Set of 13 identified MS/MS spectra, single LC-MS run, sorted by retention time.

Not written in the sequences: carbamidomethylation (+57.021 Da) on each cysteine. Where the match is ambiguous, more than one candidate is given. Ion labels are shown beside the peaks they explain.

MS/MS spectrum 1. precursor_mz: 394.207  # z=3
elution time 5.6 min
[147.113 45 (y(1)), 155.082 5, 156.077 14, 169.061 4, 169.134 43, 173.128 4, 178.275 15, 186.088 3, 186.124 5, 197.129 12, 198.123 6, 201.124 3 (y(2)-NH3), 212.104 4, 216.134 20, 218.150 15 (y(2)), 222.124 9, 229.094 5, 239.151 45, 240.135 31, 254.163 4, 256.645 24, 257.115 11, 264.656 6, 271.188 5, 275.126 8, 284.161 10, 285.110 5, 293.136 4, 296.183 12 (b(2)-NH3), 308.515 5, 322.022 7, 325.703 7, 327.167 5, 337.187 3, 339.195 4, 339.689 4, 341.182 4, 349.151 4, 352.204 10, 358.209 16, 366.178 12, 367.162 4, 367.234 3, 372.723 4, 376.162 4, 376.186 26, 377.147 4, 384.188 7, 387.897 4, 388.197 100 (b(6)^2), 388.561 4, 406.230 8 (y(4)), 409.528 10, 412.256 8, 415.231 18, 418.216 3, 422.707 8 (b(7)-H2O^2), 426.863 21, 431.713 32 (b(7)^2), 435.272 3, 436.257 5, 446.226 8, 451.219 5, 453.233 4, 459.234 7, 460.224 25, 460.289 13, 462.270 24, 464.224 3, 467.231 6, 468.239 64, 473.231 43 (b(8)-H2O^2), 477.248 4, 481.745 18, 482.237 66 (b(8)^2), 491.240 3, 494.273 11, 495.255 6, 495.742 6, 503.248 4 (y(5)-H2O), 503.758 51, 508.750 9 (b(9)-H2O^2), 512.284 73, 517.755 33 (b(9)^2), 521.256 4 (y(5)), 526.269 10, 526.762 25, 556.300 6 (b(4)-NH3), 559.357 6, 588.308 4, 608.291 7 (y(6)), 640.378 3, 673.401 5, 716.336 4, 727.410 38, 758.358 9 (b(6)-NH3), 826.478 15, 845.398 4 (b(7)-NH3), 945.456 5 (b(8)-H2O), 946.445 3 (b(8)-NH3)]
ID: RRPYSDSTAK (99%)
Monoisotopic mass: 1179.5996 Da
Protein's organism: Homo sapiens
Precursor neutral mass: 1179.599 Da
Another precursor seems to contribute: QKPVSKPGPNK/3 at m/z 393.90, with 358.209 -> y(3), 415.231 -> y(4), 512.284 -> y(5), 640.378 -> y(6), 727.410 -> y(7), 826.478 -> y(8)

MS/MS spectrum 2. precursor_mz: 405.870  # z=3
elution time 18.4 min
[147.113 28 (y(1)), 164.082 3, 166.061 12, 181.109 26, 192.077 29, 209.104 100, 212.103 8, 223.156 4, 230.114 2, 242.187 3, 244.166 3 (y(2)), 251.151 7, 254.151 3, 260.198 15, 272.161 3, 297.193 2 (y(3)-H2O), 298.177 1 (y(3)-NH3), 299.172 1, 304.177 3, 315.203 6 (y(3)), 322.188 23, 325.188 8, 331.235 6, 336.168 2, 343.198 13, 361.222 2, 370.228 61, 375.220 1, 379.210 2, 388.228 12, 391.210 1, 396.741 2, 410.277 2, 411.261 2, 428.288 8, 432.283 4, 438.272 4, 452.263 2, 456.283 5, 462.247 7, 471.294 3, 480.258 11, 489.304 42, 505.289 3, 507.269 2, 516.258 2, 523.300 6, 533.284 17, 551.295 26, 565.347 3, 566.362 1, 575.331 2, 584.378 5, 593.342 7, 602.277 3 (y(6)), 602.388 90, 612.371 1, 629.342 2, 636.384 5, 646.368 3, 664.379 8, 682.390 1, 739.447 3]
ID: DGTRLAGDDAPK (90%)
Monoisotopic mass: 1214.5891 Da
Precursor neutral mass: 1214.588 Da
Another precursor seems to contribute: AHLGTALK/2 at m/z 405.75, with 209.104 -> b(2), 260.198 -> y(2), 322.188 -> b(3), 331.235 -> y(3), 379.210 -> b(4), 432.283 -> y(4), 480.258 -> b(5), 489.304 -> y(5), 551.295 -> b(6), 602.388 -> y(6), 664.379 -> b(7), 739.447 -> y(7)

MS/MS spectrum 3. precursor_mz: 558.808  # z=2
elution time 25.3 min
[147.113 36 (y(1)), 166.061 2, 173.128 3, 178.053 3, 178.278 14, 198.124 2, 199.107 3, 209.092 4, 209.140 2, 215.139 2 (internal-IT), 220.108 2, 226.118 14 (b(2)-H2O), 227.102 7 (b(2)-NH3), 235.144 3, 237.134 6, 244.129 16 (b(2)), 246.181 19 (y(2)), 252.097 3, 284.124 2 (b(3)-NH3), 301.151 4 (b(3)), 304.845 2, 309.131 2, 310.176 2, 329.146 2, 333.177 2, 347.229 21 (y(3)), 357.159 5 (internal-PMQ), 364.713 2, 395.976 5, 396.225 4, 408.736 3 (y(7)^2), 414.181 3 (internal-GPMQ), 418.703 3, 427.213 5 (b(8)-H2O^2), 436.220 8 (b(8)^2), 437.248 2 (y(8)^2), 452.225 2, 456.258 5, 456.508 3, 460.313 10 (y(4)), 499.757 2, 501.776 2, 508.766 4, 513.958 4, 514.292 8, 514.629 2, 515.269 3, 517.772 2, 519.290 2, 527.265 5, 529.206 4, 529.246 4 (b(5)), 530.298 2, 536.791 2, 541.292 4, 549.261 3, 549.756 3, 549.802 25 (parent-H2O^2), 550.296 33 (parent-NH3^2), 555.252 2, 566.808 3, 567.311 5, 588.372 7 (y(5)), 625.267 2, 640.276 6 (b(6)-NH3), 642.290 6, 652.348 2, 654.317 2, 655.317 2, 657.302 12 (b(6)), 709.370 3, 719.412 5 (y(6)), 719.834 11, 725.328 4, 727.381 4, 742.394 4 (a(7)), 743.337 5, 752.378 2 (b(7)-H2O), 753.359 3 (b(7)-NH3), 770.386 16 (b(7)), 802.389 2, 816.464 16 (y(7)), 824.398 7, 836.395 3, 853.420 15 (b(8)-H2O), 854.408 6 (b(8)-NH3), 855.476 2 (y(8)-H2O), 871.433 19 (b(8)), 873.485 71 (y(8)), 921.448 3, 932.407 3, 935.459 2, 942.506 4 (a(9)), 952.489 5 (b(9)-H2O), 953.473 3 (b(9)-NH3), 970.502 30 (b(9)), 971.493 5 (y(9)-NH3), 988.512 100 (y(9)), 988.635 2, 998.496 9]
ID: KDGPMQITVK (99%)
Monoisotopic mass: 1115.6009 Da
Protein's organism: Homo sapiens
Precursor neutral mass: 1115.601 Da

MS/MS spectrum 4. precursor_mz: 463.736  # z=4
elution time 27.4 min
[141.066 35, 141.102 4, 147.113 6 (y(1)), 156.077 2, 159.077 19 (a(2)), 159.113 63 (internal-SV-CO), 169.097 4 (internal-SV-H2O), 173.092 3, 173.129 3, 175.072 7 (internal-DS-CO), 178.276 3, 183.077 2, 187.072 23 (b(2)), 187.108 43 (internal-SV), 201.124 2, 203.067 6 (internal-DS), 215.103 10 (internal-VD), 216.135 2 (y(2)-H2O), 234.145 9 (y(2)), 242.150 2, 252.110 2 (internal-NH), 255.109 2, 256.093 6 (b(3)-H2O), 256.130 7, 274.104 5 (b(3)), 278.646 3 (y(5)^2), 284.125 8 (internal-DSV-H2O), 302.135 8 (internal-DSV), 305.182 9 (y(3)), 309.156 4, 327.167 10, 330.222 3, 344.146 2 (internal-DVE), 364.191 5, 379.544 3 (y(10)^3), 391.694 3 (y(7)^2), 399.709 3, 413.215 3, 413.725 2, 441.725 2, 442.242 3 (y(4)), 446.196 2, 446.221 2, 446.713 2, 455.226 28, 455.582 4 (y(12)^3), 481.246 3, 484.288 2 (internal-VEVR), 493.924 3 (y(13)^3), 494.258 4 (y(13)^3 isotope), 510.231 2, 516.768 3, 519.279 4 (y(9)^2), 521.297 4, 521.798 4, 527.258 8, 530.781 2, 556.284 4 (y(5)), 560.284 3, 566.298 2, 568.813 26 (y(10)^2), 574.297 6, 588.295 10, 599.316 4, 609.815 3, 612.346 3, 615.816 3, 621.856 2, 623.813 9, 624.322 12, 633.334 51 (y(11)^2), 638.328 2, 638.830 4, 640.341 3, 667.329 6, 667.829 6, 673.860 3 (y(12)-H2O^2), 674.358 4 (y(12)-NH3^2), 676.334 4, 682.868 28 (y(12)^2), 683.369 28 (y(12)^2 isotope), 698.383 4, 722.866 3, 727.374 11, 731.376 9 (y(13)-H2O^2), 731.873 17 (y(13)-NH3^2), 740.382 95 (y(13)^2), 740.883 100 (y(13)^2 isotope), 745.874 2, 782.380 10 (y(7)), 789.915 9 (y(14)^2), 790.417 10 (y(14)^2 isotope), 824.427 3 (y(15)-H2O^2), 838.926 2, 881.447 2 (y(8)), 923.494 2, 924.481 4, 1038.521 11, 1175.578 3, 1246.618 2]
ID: ADSVDVEVRVPENHASK (99%)
Monoisotopic mass: 1850.9123 Da
Protein's organism: Homo sapiens
Precursor neutral mass: 1850.915 Da

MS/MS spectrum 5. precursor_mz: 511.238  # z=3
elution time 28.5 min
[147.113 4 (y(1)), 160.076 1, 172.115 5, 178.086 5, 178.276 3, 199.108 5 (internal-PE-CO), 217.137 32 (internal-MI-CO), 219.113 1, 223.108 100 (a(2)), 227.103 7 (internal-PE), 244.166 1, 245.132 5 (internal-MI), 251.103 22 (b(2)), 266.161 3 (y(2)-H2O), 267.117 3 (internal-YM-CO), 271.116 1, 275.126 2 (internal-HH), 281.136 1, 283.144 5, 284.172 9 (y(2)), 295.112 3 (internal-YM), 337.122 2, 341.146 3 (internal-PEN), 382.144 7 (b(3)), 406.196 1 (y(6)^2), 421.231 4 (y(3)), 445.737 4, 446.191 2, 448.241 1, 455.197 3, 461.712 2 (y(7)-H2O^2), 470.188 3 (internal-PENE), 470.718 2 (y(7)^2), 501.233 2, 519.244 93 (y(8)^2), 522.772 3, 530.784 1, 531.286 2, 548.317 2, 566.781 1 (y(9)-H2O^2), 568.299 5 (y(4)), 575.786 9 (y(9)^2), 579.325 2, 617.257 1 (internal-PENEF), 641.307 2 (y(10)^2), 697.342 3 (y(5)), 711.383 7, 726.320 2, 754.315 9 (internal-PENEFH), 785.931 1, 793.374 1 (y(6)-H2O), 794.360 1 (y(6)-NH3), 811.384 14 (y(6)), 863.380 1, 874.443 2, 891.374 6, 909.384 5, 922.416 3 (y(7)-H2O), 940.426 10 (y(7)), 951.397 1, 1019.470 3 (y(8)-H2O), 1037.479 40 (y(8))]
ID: SYMIPENEFHHK (99%)
Monoisotopic mass: 1530.6925 Da
Precursor neutral mass: 1530.692 Da

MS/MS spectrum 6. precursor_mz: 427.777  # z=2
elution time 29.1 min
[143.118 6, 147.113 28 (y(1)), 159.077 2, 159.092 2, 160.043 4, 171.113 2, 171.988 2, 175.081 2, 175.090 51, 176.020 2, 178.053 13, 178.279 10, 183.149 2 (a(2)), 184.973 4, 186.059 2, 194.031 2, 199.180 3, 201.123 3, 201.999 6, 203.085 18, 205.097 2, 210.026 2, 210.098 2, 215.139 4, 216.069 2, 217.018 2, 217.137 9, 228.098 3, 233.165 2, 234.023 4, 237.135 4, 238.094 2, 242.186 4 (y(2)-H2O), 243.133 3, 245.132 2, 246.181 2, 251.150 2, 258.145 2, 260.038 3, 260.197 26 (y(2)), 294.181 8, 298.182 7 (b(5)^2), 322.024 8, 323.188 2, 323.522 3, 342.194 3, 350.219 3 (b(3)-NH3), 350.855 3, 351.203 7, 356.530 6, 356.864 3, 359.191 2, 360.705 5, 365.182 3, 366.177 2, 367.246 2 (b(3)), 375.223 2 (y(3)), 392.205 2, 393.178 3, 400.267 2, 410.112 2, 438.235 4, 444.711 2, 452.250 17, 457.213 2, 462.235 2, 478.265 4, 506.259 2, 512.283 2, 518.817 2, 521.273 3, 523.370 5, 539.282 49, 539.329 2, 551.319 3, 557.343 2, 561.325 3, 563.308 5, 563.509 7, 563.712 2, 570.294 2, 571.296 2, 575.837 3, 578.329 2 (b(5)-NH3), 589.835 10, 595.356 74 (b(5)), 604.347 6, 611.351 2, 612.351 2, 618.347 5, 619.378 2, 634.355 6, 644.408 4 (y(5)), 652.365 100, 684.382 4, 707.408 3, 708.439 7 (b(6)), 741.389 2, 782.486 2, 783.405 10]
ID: PLRLDIK (85%) / another sequence or form (15%)
Monoisotopic mass: 853.5385 Da
Precursor neutral mass: 853.539 Da
Another precursor seems to contribute: AMLSTGFK/2 at m/z 427.73, with 203.085 -> b(2), 294.181 -> y(2), 351.203 -> y(3), 452.250 -> y(4), 539.282 -> y(5), 652.365 -> y(6), 783.405 -> y(7)

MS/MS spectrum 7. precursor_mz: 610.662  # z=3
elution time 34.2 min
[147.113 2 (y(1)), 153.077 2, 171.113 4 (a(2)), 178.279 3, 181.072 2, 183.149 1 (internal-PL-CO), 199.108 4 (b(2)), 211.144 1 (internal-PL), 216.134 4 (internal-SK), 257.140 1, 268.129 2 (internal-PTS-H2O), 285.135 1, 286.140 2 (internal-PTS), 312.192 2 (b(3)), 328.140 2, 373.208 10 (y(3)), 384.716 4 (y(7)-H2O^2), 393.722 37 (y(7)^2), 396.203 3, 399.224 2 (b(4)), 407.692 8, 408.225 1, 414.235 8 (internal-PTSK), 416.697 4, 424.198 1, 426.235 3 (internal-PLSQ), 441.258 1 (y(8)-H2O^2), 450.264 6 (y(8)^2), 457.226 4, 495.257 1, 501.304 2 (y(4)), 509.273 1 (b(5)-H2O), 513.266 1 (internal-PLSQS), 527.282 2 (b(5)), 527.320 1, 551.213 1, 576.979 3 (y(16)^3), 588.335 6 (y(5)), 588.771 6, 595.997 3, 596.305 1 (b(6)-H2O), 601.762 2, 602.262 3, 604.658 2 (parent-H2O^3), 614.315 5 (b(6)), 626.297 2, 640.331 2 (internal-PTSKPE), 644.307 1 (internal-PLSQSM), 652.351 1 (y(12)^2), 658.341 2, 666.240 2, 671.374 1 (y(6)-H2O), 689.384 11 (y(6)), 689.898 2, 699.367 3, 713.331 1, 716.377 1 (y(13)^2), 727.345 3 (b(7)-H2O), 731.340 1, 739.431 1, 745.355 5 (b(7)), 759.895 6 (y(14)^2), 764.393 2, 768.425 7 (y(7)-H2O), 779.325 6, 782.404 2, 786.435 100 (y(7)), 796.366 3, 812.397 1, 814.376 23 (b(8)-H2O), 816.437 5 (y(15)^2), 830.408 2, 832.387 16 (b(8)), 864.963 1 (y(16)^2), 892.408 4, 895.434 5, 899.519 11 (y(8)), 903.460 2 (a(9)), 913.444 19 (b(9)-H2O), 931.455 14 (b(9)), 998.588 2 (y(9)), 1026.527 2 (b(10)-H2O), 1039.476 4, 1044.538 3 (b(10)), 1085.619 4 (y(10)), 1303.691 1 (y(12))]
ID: TPLSQSMSVLPTSKPEK (99%)
Monoisotopic mass: 1828.9605 Da
Protein's organism: Homo sapiens
Precursor neutral mass: 1828.964 Da

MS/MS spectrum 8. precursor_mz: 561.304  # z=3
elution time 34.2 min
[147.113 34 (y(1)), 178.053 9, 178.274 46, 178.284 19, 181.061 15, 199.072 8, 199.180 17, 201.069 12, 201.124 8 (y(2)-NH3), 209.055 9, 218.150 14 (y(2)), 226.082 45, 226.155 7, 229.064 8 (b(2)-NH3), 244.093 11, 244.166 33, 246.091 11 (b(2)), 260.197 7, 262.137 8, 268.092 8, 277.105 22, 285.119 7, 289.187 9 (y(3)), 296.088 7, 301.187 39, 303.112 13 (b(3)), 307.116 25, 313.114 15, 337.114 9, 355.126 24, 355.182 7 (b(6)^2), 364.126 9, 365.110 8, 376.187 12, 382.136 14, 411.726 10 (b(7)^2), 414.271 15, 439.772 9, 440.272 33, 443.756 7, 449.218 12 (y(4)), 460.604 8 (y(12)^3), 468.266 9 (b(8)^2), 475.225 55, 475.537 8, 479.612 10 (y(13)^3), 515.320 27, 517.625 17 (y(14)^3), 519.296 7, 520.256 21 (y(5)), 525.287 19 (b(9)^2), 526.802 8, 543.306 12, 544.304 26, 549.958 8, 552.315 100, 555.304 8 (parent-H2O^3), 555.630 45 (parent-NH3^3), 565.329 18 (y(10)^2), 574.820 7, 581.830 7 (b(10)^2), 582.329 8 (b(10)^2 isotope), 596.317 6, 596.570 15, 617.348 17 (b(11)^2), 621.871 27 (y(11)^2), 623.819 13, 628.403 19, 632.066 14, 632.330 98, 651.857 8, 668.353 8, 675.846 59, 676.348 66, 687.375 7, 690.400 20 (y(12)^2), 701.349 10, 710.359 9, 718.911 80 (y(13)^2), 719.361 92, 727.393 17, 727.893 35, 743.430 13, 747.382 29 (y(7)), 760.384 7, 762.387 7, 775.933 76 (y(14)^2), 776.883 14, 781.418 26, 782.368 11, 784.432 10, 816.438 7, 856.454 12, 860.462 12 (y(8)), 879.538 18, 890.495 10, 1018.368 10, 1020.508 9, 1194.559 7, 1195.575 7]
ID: MNGHLRLLNIACAAK (99%)
Monoisotopic mass: 1680.8916 Da
Precursor neutral mass: 1680.890 Da
Another precursor seems to contribute: ENSSCGRFDITIGPK/3 at m/z 560.94, with 244.093 -> b(2), 244.166 -> y(2), 301.187 -> y(3), 414.271 -> y(4), 515.320 -> y(5), 628.403 -> y(6), 743.430 -> y(7), 890.495 -> y(8)

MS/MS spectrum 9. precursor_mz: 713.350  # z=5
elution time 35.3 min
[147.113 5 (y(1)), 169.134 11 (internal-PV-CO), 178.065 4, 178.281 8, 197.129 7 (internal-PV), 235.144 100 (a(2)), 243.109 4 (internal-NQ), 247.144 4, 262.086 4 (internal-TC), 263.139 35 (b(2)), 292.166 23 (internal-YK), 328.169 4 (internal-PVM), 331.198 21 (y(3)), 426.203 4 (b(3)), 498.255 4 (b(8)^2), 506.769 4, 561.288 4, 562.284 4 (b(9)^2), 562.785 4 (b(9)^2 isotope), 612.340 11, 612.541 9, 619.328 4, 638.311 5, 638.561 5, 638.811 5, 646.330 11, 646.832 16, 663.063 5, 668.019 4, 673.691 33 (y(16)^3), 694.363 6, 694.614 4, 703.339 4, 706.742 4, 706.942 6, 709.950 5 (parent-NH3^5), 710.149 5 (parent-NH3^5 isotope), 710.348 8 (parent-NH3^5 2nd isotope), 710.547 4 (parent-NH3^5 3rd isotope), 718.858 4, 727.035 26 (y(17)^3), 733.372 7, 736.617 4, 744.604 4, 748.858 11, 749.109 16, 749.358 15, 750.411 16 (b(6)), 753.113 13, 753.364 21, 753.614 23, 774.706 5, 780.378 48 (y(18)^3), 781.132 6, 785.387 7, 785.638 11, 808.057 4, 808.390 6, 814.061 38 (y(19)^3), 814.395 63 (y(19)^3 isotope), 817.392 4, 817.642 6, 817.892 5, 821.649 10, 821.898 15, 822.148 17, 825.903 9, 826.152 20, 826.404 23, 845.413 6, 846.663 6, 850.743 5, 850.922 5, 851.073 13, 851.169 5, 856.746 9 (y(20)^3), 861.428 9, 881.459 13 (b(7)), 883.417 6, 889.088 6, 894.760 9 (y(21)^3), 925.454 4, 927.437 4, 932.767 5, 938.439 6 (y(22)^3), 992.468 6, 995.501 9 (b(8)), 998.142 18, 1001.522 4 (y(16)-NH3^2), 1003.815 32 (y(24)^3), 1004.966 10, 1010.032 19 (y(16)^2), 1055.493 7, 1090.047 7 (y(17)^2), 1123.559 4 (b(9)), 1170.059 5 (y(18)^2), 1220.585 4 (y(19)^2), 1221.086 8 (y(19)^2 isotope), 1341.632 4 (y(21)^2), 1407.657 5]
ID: YVYKPVMNQTCCPQYTIRCRPLQFQPSK (90%)
Monoisotopic mass: 3561.7142 Da
Protein's organism: Homo sapiens
Precursor neutral mass: 3561.714 Da

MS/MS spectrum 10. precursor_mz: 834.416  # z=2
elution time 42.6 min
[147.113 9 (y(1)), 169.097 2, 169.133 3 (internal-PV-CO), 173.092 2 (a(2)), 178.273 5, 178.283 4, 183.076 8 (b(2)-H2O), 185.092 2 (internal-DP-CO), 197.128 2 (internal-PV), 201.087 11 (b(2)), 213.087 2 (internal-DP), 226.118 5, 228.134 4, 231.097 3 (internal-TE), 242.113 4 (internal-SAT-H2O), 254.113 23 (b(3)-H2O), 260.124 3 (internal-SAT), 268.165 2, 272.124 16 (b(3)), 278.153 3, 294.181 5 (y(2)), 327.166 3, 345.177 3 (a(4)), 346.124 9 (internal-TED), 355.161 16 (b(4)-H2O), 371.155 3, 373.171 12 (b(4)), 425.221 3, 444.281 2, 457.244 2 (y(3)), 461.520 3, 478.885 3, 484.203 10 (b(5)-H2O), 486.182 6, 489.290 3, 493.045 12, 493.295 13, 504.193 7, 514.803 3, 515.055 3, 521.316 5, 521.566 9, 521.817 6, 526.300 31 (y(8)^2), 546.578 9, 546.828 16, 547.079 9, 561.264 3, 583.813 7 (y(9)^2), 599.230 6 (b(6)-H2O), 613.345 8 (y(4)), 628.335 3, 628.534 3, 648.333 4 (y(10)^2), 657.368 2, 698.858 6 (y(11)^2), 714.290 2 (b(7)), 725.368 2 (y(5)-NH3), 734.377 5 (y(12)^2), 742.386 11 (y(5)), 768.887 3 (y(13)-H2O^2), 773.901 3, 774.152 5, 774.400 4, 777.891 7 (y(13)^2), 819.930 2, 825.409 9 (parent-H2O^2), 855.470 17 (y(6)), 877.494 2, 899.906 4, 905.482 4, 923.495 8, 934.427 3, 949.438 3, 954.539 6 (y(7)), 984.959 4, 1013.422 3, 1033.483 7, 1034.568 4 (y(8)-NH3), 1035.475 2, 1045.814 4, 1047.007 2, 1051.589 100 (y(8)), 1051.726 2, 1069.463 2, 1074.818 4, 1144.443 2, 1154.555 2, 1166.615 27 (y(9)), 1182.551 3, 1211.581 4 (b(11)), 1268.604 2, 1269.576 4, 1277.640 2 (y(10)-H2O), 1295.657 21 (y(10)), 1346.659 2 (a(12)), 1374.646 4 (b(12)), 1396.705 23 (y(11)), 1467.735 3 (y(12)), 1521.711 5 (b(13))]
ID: [Acetyl]-ASATEDPVLERYFK (99%)
Monoisotopic mass: 1666.8203 Da
Protein's organism: Homo sapiens
Precursor neutral mass: 1666.817 Da
Another precursor seems to contribute: LSETSRMETFSPAVGNRIDVMGGSEEEFMK/4 at m/z 834.39, with 278.153 -> y(2), 425.221 -> y(3), 934.427 -> b(8), 1013.422 -> y(9), 1035.475 -> b(9), 1182.551 -> b(10), 1269.576 -> b(11)

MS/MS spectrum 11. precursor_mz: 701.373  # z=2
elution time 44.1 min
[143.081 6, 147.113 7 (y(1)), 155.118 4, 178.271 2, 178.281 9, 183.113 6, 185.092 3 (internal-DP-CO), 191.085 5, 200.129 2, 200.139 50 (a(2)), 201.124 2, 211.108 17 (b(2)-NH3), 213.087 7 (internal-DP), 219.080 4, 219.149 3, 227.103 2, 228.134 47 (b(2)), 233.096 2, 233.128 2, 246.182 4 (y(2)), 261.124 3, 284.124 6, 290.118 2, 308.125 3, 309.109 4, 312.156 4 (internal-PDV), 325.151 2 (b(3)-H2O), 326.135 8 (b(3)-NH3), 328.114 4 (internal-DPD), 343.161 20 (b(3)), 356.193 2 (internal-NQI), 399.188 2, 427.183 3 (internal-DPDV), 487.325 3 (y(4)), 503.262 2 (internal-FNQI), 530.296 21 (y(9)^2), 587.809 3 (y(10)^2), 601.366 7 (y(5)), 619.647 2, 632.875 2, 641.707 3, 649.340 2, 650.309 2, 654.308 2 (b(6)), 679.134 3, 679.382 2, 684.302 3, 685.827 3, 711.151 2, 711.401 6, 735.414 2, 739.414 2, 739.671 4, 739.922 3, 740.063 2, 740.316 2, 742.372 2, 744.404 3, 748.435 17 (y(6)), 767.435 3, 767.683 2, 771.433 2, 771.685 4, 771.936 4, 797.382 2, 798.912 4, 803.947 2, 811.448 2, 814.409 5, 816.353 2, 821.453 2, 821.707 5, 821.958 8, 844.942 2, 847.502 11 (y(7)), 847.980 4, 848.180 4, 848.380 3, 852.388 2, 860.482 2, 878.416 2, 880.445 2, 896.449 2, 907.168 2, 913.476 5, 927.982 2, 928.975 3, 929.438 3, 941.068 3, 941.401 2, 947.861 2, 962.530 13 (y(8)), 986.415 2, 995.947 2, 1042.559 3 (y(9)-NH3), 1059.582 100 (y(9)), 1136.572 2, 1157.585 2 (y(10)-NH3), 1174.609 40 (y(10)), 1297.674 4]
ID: NLDPDVFNQIVK (99%)
Monoisotopic mass: 1400.7300 Da
Protein's organism: Homo sapiens
Precursor neutral mass: 1400.731 Da

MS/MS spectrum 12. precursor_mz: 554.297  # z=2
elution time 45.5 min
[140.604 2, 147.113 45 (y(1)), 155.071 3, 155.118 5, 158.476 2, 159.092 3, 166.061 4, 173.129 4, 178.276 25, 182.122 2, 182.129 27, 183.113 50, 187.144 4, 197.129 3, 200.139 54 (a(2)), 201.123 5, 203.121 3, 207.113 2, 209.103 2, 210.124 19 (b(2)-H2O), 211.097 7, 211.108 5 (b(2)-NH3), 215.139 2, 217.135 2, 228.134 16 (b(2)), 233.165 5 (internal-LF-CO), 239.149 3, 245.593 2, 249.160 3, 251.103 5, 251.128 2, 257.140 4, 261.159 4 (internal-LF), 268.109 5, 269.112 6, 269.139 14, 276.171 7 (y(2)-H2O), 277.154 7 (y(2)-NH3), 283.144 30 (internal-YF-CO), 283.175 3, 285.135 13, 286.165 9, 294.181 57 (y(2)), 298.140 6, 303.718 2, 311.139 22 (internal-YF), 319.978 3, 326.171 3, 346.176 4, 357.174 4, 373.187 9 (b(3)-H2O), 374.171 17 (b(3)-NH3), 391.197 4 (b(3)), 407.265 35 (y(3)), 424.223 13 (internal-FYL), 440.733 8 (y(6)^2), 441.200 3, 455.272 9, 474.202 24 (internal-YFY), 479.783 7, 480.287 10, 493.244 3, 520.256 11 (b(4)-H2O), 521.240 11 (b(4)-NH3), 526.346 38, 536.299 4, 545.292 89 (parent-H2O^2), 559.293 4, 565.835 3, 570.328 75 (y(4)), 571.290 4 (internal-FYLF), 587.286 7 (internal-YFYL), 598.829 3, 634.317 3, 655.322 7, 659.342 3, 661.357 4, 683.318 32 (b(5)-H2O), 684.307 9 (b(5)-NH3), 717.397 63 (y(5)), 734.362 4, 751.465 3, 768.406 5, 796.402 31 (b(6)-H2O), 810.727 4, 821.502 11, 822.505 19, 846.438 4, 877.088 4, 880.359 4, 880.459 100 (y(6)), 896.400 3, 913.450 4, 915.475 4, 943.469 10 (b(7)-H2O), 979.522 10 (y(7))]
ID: QVYFYLFK (99%)
Monoisotopic mass: 1106.5801 Da
Precursor neutral mass: 1106.579 Da

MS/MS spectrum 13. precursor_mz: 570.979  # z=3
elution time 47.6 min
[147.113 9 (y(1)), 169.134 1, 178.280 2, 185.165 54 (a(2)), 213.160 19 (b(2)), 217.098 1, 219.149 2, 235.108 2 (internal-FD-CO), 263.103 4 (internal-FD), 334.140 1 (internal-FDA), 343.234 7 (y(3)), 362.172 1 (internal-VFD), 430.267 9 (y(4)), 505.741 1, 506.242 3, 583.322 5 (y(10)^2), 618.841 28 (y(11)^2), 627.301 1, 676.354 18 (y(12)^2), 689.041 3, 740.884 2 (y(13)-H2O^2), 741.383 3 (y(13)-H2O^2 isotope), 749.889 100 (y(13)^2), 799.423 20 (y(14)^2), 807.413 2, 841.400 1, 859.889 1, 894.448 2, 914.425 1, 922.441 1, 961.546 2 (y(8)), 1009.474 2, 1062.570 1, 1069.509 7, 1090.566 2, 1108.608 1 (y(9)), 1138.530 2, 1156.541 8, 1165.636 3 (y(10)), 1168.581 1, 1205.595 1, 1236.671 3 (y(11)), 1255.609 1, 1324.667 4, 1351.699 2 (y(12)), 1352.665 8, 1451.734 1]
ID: IVFDAGFFRVESPVK (99%)
Monoisotopic mass: 1709.9141 Da
Protein's organism: Homo sapiens
Precursor neutral mass: 1709.915 Da

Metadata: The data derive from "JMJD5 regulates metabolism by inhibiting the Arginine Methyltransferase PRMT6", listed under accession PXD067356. Species in the dataset: Homo sapiens and Mus musculus. The proteins underwent trypsin digestion. Mass spectrometer: Orbitrap Fusion Lumos. Fragmentation method: HCD.